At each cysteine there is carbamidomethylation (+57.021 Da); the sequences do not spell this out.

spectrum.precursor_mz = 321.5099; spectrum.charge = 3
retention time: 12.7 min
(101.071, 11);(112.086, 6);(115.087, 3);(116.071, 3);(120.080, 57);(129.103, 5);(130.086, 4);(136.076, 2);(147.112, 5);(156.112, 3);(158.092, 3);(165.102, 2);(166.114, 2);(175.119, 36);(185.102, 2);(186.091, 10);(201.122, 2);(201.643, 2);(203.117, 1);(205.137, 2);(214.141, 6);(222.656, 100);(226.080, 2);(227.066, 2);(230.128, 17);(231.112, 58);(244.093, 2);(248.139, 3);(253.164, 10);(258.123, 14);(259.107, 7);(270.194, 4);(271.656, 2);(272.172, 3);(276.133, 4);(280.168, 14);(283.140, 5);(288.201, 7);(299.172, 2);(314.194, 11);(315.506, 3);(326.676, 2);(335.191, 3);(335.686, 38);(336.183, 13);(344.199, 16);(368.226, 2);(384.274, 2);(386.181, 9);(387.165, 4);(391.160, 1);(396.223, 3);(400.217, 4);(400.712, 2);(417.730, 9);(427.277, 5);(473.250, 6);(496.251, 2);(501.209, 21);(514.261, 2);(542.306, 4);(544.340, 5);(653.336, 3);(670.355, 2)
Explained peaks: y1 (175.119), y2²⁺ (166.114), y3²⁺ (222.656), y4²⁺ (280.168), y5²⁺ (344.199), y6²⁺ (417.730), b2 (276.133), y1-NH3 (158.092), y2-NH3 (314.194), y3-NH3 (427.277), y3-NH3²⁺ (214.141), y4-NH3 (542.306), y4-NH3²⁺ (271.656), y5-NH3 (670.355), y5-H2O²⁺ (335.191), y5-NH3²⁺ (335.686), b2-H2O (258.123), b2-NH3 (259.107), b3-H2O (386.181), b3-NH3 (387.165), b4-H2O (501.209), a1 (101.071), a2 (248.139), precursor-H2O³⁺ (315.506), int QD (244.093), int LR (270.194), int FQD (391.160), imm(R-NH3) (112.086), imm(F) (120.080)
First choice: QFQDLRR
ID confidence: secure
Next best: none
Elemental formula: C41H67N15O12
Calculated mass: 961.5094 Da
Mass error: -1.5 ppm
Share of listed intensity explained: 67%
Backbone bonds with an ion: 6 of 6
Order not shown by the fragments: none

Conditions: Sample organism: Arabidopsis thaliana. Protease: trypsin. The spectra were recorded on Q Exactive Plus.